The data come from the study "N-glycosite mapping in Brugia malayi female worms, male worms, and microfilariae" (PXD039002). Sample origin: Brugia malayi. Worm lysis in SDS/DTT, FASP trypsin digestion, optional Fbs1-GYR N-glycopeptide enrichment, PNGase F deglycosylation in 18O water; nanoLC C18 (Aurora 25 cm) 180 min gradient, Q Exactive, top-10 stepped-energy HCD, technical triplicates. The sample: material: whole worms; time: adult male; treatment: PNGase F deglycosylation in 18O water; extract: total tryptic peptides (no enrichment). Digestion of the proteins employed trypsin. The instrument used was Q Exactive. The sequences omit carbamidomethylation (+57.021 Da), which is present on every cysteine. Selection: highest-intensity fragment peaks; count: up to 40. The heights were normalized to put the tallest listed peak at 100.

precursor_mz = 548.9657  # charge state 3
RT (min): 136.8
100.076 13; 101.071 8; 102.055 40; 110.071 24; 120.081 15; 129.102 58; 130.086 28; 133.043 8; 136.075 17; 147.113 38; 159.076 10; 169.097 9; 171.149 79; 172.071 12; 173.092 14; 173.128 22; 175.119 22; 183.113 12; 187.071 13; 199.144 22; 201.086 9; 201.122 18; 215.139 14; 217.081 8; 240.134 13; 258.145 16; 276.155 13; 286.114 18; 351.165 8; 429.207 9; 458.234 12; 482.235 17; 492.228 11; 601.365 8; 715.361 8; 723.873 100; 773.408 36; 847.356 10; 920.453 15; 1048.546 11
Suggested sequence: VVGNNLKSLEVSEEK
ID confidence: 0.99
Monoisotopic mass: 1643.8730 Da; Explained intensity: 69%; Cleavages seen: 7 of 14; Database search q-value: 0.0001; Measured neutral mass: 1643.875 Da; Order not shown by the fragments: G3-L6, S8-V11, S12-E13
Fragment matches: 147.113: y1 | 276.155: y2 | 492.228: y4 | 920.453: y8 | 1048.546: y9 | 723.873: y13^2+ | 773.408: y14^2+ | 199.144: b2 | 129.102: y1-H2O | 130.086: y1-NH3 | 258.145: y2-H2O | 715.361: y13-NH3^2+ | 171.149: a2 | 172.071: internal-GN | 173.128: internal-SL-CO | 183.113: internal-SL-H2O | 201.122: internal-SL | 217.081: internal-SE | 286.114: internal-GNN | 102.055: imm E